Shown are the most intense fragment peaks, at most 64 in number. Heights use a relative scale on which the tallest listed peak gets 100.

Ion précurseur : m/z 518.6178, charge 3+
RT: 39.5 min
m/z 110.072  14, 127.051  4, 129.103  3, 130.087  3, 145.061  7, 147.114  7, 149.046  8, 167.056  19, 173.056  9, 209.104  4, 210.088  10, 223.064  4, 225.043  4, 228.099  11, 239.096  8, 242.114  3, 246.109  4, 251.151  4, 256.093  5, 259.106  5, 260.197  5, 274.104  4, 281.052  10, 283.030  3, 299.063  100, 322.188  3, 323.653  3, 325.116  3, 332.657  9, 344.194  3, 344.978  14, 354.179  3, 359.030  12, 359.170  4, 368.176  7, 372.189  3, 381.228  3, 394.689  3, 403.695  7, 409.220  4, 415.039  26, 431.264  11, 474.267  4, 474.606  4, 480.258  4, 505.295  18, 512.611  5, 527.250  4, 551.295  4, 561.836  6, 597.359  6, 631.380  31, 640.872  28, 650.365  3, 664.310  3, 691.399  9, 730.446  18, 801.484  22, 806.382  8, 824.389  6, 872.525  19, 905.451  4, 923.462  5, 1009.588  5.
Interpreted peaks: 110.072: immonium H; 129.103: y1-H2O+; 130.087: y1-NH3+; 145.061: a2+; 147.114: y1+; 173.056: b2+; 209.104: internal HA; 246.109: a3+; 251.151: internal LH; 256.093: b3-H2O+; 259.106: internal SGN; 260.197: y2+; 274.104: b3+; 322.188: internal ALH; 332.657: b7-H2O++; 368.176: b8-H2O++; 372.189: internal LSGN; 403.695: b9-H2O++; 409.220: internal SALH; 431.264: y4+; 505.295: y10++; 512.611: p-H2O+++; 527.250: b6-H2O+; 561.836: y11++; 597.359: y12++; 631.380: y6+; 640.872: y13++; 664.310: b7-H2O+; 691.399: y14++; 730.446: y7+; 801.484: y8+; 806.382: b9-H2O+; 824.389: b9+; 872.525: y9+; 905.451: b10-H2O+; 923.462: b10+; 1009.588: y10+
Putative peptide: N[Deamidated]GTSALHAAVLSGNIK (firm)
PTMs: deamidation on N1 | Molecular formula: C66H112N20O23 | Calculated mass: 1552.8209 Da | Precursor error: +6.8 ppm | Matched intensity: 53% | Protein: Ankyrin repeat domain-containing protein 29 (ANKRD29, Q8N6D5) | Observed mass: 1552.832 Da | Order not fixed by the main ion series: N1-G2, L11-S12, G13-N14

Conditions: The biological material was derived from Homo sapiens. Digest: trypsin. Fragmentation by HCD.